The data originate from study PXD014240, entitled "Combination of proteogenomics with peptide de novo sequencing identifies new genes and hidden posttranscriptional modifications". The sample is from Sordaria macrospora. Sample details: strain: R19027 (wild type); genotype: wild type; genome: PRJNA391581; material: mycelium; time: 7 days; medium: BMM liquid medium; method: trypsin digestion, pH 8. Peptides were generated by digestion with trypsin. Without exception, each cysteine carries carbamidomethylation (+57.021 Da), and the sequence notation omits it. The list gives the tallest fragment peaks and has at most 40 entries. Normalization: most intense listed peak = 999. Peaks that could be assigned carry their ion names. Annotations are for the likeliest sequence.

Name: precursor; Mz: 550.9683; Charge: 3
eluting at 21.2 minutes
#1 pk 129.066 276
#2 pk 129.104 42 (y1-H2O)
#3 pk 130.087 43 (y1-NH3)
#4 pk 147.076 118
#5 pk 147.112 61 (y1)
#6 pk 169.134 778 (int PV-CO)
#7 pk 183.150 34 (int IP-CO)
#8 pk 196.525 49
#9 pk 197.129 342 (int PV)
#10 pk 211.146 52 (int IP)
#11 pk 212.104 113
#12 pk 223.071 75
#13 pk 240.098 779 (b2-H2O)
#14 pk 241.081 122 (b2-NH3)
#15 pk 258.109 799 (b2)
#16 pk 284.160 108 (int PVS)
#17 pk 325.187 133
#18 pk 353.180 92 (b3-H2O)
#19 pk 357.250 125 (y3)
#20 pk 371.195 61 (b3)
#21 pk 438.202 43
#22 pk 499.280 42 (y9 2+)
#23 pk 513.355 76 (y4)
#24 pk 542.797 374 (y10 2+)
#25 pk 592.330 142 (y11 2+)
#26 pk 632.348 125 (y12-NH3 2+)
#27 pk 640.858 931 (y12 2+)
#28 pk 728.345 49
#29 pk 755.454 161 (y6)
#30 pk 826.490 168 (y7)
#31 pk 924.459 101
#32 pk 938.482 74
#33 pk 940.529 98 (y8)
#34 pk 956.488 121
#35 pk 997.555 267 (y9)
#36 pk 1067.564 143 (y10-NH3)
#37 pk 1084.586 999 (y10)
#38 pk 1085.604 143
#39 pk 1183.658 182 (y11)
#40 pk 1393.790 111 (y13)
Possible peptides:
1) EQIPVSGNANQRPLK [0.99]
Mods: none | Chemical formula: C70H119N23O23 | Cleavages seen: 11 of 14 | Source protein: Uncharacterized protein (SMACR_04994, A0A8S9A2N3) | Species: Sordaria macrospora